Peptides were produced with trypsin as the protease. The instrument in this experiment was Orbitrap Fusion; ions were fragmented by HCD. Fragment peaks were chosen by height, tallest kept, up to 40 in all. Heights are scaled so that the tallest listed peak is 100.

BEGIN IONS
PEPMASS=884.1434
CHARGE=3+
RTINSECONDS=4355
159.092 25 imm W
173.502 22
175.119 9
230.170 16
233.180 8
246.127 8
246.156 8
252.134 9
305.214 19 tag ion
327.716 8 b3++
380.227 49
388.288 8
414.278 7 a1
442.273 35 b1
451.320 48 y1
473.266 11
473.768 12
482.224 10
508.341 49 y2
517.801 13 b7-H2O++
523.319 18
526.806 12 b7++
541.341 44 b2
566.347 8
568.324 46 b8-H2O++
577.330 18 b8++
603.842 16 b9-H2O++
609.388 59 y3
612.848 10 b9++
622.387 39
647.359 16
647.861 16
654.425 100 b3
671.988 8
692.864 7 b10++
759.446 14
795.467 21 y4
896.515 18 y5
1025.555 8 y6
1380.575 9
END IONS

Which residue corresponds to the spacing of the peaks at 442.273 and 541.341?
The interval measures 99.068 and matches valine (V), residue mass 99.068.

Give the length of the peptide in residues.
A total of 18 residues.

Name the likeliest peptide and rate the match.
[TMTpro]-HVLPATETAC[Carbamidomethyl]LQETWTGK[TMTpro]
Confidence: secure

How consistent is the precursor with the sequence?
Compared with the calculated m/z (884.1433), the error amounts to +0.1 ppm.